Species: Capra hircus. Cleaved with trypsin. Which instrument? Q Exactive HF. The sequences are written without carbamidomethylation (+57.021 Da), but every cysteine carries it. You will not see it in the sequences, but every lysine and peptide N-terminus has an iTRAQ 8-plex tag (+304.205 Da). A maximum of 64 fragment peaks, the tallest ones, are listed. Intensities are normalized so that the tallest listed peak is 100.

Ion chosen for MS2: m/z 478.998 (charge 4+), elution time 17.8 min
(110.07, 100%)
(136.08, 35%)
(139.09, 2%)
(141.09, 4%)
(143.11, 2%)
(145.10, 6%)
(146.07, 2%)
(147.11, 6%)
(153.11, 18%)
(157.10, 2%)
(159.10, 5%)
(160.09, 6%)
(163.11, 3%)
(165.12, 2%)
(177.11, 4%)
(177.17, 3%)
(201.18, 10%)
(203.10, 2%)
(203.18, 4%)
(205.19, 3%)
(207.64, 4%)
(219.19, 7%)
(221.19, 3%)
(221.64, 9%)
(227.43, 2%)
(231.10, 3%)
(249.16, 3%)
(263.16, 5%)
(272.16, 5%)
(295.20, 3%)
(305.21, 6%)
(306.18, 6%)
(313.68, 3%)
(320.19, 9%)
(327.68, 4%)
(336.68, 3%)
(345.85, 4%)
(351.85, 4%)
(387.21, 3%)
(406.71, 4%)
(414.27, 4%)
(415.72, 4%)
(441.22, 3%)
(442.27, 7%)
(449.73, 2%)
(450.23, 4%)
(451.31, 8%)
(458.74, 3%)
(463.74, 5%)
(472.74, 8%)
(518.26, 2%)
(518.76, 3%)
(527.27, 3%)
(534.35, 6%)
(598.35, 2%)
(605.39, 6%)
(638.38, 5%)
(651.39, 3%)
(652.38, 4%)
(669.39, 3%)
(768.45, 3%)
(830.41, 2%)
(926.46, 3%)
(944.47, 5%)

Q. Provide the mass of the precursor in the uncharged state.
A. Result 1911.963 Da; calc: (m/z − 1.00728) × 4.

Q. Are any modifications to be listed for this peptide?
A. Reportable modification: yes; oxidation on M10.

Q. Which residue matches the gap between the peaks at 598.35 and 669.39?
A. The spacing of 71.04 matches alanine (A), whose residue mass is 71.04.

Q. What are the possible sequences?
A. HTETGNHYAM(ox)K (confident, 99%)

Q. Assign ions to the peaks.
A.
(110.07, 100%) [imm. H]
(136.08, 35%) [imm. Y]
(139.09, 2%) [unassigned]
(141.09, 4%) [unassigned]
(143.11, 2%) [unassigned]
(145.10, 6%) [unassigned]
(146.07, 2%) [unassigned]
(147.11, 6%) [unassigned]
(153.11, 18%) [unassigned]
(157.10, 2%) [unassigned]
(159.10, 5%) [unassigned]
(160.09, 6%) [unassigned]
(163.11, 3%) [unassigned]
(165.12, 2%) [unassigned]
(177.11, 4%) [unassigned]
(177.17, 3%) [unassigned]
(201.18, 10%) [unassigned]
(203.10, 2%) [int(TE-CO)]
(203.18, 4%) [unassigned]
(205.19, 3%) [unassigned]
(207.64, 4%) [unassigned]
(219.19, 7%) [unassigned]
(221.19, 3%) [unassigned]
(221.64, 9%) [b1++]
(227.43, 2%) [unassigned]
(231.10, 3%) [int(TE)]
(249.16, 3%) [unassigned]
(263.16, 5%) [b2-H2O++]
(272.16, 5%) [b2++]
(295.20, 3%) [unassigned]
(305.21, 6%) [intact tag]
(306.18, 6%) [unassigned]
(313.68, 3%) [unassigned]
(320.19, 9%) [unassigned]
(327.68, 4%) [b3-H2O++]
(336.68, 3%) [b3++]
(345.85, 4%) [unassigned]
(351.85, 4%) [unassigned]
(387.21, 3%) [b4++]
(406.71, 4%) [b5-H2O++]
(414.27, 4%) [a1]
(415.72, 4%) [b5++]
(441.22, 3%) [unassigned]
(442.27, 7%) [b1]
(449.73, 2%) [unassigned]
(450.23, 4%) [unassigned]
(451.31, 8%) [y1]
(458.74, 3%) [unassigned]
(463.74, 5%) [b6-H2O++]
(472.74, 8%) [b6++]
(518.26, 2%) [unassigned]
(518.76, 3%) [unassigned]
(527.27, 3%) [unassigned]
(534.35, 6%) [unassigned]
(598.35, 2%) [y2]
(605.39, 6%) [y3-CH4SO]
(638.38, 5%) [unassigned]
(651.39, 3%) [unassigned]
(652.38, 4%) [unassigned]
(669.39, 3%) [y3]
(768.45, 3%) [unassigned]
(830.41, 2%) [unassigned]
(926.46, 3%) [b6-H2O]
(944.47, 5%) [b6]

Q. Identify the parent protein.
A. cAMP-dependent protein kinase catalytic subunit alpha (A0A8C2RTF0), residues 55 to 65; the same sequence is also encoded elsewhere (other genes: 3).

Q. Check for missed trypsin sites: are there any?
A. No, none.